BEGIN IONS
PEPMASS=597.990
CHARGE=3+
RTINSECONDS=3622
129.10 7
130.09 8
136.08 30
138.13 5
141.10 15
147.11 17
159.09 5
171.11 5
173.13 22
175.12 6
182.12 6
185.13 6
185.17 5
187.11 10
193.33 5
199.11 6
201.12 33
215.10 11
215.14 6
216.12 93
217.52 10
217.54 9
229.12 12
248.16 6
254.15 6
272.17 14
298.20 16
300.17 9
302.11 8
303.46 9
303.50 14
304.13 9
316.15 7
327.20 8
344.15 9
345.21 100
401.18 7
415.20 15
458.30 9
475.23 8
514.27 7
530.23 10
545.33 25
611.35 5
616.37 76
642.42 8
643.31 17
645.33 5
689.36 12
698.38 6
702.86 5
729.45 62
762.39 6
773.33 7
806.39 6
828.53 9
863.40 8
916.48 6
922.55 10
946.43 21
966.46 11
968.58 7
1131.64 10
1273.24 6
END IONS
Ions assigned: y(1)-H2O 129.10; y(1)-NH3 130.09; immonium Y 136.08; y(1) 147.11; immonium W 159.09; internal-PT-CO 171.11; internal-TV-CO 173.13; internal-IA 185.13; internal-DV-CO 187.11; internal-PT 199.11; internal-TV 201.12; internal-DV 215.10; internal-VE 229.12; y(2) 248.16; a(2) 272.17; b(2) 300.17; internal-WD 302.11; y(3)-H2O 327.20; internal-DVE 344.15; y(3) 345.21; b(3) 415.20; y(4) 458.30; b(4) 514.27; internal-WDVE 530.23; y(5) 545.33; y(6) 616.37; b(5) 643.31; y(7) 729.45; y(8) 828.53; b(7) 863.40; b(8)-H2O 946.43; y(10)-H2O 968.58; y(11)-H2O 1131.64
Putative peptide: IWDVEYGTVIASIPTK
Probability correct: 99%
Monoisotopic mass: 1790.9455 Da
Matched intensity: 65%
Bonds covered: 13 of 15
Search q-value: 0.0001
Source protein: Eukaryotic translation initiation factor 3 subunit I (eIF3i, O02195)
Organism: Drosophila melanogaster

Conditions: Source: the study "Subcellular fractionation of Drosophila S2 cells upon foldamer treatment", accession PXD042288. Sample source (organism): Drosophila melanogaster. Sample conditions: material: cultured cells; medium: Schneider's Drosophila medium; time: 48 h. Peptides were generated by digestion with trypsin. Fragment spectra were generated by HCD and measured on Q Exactive HF.